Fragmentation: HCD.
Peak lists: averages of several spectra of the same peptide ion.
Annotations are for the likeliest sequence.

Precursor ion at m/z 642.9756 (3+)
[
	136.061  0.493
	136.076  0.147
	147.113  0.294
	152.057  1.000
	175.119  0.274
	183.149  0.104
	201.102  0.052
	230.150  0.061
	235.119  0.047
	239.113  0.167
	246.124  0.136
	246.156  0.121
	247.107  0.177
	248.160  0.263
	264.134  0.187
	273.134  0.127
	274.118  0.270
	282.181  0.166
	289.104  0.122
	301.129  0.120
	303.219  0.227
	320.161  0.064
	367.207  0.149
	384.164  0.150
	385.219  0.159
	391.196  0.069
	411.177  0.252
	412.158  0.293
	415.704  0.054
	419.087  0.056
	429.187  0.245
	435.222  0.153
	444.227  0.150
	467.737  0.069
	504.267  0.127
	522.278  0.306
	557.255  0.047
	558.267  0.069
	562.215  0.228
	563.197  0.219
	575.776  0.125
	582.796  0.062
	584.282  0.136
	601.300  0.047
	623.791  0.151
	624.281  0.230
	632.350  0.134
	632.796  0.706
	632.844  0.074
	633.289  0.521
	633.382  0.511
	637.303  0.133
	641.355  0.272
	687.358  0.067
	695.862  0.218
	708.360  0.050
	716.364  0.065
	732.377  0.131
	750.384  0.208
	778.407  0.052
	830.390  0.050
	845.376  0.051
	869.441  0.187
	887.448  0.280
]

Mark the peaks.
[(136.08, "imm(Y)"), (147.11, "y1"), (230.15, "y2-H2O"), (248.16, "y2"), (264.13, "a2"), (274.12, "b2-H2O"), (282.18, "int. PLA"), (367.21, "y3-H2O"), (385.22, "y3"), (435.22, "y7-H2O++"), (444.23, "y7++"), (504.27, "y4-H2O"), (522.28, "y4"), (632.35, "y11-H2O++"), (632.84, "y11-NH3++"), (637.30, "y5"), (641.36, "y11++"), (732.38, "y6-H2O"), (750.38, "y6"), (869.44, "y7-H2O"), (887.45, "y7")]

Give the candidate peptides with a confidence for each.
- QYH(ph)HPLAIHLDHHTK (99%)

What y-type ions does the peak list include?
y1, y2, y3, y4, y5, y6, y7 and y11.

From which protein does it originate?
D-tagatose-1,6-bisphosphate aldolase subunit GatY (gatY, P0C8J6), residues 72 to 86.

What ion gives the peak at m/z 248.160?
At m/z 248.160 the ion is y2, which denotes the last 2 residues (TK), charge 1+.